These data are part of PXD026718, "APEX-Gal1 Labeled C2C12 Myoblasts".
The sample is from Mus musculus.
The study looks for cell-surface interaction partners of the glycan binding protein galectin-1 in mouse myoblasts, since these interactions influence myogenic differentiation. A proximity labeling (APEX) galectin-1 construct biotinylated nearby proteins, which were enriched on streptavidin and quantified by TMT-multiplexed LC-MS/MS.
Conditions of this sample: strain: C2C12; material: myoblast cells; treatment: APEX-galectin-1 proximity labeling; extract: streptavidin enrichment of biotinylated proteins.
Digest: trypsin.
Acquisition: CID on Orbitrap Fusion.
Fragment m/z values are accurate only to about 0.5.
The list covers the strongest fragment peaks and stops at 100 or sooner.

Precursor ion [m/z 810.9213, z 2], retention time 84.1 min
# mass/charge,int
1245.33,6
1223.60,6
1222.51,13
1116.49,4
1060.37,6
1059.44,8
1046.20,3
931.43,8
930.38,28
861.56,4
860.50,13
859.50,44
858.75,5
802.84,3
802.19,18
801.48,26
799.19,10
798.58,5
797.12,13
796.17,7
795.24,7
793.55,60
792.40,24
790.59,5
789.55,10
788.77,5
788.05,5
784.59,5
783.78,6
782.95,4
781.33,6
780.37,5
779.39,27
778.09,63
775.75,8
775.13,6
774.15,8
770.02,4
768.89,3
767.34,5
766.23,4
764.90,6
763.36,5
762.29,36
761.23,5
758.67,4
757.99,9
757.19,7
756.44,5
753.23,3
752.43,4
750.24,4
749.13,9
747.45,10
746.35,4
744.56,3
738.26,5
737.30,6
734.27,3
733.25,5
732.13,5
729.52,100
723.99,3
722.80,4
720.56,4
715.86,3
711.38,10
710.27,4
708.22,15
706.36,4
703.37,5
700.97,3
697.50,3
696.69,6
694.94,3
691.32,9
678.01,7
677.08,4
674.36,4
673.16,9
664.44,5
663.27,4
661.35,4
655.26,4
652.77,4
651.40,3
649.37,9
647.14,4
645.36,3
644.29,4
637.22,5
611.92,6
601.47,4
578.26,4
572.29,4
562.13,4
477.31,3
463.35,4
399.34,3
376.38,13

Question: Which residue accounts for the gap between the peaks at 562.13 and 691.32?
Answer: Taking the difference yields 129.19, in agreement with glutamate (E), residue mass 129.04.

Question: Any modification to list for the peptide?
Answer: Affirmative: a TMT 6/10/11-plex tag on K12.

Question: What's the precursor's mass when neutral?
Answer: By the relation M = (m/z − 1.00728) × 2, M is 1619.828 Da.

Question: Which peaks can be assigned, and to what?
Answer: 859.50 y5; 762.29 y4 or b7; 930.38 y6; 802.19 p-18^2+; 1222.51 y8; 860.50 y5 13C; 376.38 y1; 673.16 b6-18; 691.32 b6; 1059.44 y7; 931.43 y6 13C; 1060.37 y7 13C; 1223.60 y8 13C; 562.13 b5; 1116.49 b10

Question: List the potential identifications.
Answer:
1) IDAVYEAPQEEK[TMT6plex]: secure, 99%